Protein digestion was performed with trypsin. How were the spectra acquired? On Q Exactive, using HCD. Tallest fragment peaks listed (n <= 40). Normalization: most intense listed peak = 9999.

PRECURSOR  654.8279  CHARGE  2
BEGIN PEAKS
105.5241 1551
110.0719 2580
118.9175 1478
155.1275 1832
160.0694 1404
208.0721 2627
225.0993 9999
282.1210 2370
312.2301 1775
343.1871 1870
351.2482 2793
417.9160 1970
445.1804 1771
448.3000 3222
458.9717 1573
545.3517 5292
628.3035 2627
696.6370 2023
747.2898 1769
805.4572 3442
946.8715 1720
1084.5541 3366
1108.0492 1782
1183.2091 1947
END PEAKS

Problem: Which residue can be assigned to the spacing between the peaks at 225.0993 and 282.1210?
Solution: gap=57.0217; residue=glycine (G); residue mass=57.0215

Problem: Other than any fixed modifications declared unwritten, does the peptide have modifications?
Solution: The answer is yes: a heavy SILAC label on K12.

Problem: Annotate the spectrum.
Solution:
155.13,y1
351.25,y3
448.30,y4
545.35,y5
1084.55,y10
225.10,b2
282.12,b3
445.18,b4
110.07,immonium H

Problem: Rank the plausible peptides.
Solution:
- SHGYMSTPPPVK[Label:13C(6)15N(2)]: 99%

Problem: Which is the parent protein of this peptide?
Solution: Protein FAM210A (FAM210A, Q96ND0), residues 218 to 229.